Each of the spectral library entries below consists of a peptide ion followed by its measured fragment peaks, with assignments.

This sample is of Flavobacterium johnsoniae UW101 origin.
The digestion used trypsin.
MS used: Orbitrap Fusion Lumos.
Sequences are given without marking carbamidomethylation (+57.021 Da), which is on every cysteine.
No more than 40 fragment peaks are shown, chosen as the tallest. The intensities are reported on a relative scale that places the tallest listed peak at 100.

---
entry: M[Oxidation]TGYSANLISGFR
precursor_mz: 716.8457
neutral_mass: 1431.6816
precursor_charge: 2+
mz_values: [129.065,136.075,157.096,175.118,185.091,203.084,221.094,224.102,231.079,249.089,262.085,273.118,288.100,304.128,306.111,332.123,379.208,386.202,423.168,429.139,441.179,449.213,466.239,579.323,692.407,789.424,806.449,877.485,946.507,947.496,961.529,964.517,1074.608,1127.579,1166.588,1167.583,1184.599,1267.637,1285.647,1295.630]
intensity_values: [5,15,11,11,7,3,15,4,5,56,5,4,8,4,11,5,9,6,6,4,6,5,36,30,19,4,37,45,5,7,5,100,3,31,4,5,66,4,14,8]
label: [null,"imm Y",null,"y1+","b2-CH4SO+",null,"a2+",null,"b2-H2O+","b2+",null,"int SAN","b3-H2O+",null,"b3+",null,"y3+","int SANL",null,null,null,"y4-NH3+","y4+","y5+","y6+","y7-NH3+","y7+","y8+","y9-H2O+","y9-NH3+",null,"y9+",null,"y10+","y11-H2O+","y11-NH3+","y11+","y12-H2O+","y12+",null]
Match probability: 0.99

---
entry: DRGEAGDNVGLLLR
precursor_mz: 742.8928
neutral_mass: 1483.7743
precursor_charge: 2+
mz_values: [129.101,170.393,175.118,178.219,188.484,191.753,216.693,217.484,244.376,246.273,255.107,256.682,271.176,288.996,348.502,401.097,677.372,685.378,685.880,701.281,733.878,734.382,784.500,956.549,957.551,971.415,1027.584,1084.501,1156.630,1197.578,1213.648,1282.670,1283.669,1458.796]
intensity_values: [10,9,44,13,9,8,9,9,9,9,13,10,17,10,9,10,12,80,100,36,11,35,51,13,15,13,32,22,11,23,39,13,13,12]
label: [null,null,"y1+",null,null,null,null,null,null,null,"b2-NH3+",null,"y2-NH3+",null,null,null,null,"y13++","y13++ iso1","b7+",null,"prec-NH3++","y7+","y9+","y9+ iso1","b10+","y10+","b11+","y11+","b12+","y12+",null,null,null]
Match probability: 0.99